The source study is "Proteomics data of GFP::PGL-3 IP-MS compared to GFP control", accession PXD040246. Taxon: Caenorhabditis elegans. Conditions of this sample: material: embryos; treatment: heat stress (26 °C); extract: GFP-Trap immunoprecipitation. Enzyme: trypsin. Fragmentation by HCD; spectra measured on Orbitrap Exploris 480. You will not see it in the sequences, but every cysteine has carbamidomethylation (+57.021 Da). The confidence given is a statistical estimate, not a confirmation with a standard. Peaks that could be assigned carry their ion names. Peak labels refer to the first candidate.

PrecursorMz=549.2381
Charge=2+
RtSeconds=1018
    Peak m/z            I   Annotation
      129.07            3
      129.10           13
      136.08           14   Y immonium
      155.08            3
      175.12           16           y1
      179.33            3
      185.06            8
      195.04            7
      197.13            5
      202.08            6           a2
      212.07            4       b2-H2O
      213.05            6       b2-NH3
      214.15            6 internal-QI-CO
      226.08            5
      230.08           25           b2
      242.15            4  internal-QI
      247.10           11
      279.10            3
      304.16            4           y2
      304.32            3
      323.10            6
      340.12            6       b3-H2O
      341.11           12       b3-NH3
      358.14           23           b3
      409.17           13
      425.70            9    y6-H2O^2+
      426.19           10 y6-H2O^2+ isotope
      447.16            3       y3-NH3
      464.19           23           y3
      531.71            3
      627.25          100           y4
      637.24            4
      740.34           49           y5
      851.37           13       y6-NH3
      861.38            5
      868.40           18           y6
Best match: DNQIYCER
Posterior probability: 99%
Other contenders: nothing close
Molecular formula: C44H68N14O17S
Monoisotopic mass: 1096.4608 Da
Precursor mass error: +0.8 ppm
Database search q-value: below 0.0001
Taxon: Caenorhabditis elegans
Measured neutral mass: 1096.462 Da